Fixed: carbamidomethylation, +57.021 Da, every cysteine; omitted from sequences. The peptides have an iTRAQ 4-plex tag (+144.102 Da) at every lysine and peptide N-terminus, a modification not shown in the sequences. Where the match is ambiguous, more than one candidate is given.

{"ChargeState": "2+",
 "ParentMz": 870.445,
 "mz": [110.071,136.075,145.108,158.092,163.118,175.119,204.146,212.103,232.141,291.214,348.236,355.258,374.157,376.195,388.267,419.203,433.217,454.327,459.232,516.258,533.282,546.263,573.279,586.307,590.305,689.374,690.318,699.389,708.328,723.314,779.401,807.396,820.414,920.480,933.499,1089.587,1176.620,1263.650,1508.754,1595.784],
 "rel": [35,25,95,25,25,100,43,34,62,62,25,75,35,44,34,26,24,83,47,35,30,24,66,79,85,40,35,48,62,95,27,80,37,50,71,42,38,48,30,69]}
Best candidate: SSGTSSGVLMVGPNFR [firm]
Modified residues: only the fixed ones
Formula: C71[13C]3H122N21[15N]O24S
Calculated monoisotopic mass: 1738.8794 Da
Share of listed intensity explained: 64%
Source protein: Casein kinase I isoform gamma-2 (Csnk1g2, Q8BVP5)
Protein's organism: Mus musculus
Measured neutral mass: 1738.875 Da
Peak assignments: 175.119 (y1), 145.108 (whole tag), 590.305 (y5), 807.396 (b8), 933.499 (y8), 573.279 (y5-NH3), 708.328 (b7), 232.141 (b1), 920.480 (b9), 1263.650 (y12), 459.232 (b4-H2O), 376.195 (b3), 204.146 (a1), 1089.587 (y10), 689.374 (y6), 1176.620 (y11), 820.414 (y7), 516.258 (y4-NH3), 690.318 (b7-H2O), 212.103 (int. PN), 533.282 (y4), 1508.754 (y15), 779.401 (a8), 419.203 (y3-NH3), 158.092 (y1-NH3), 546.263 (b5-H2O)

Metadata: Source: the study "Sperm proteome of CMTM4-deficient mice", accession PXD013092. The origin of the sample is Mus musculus. The protease here was trypsin. Mass spectrometer used: Q Exactive.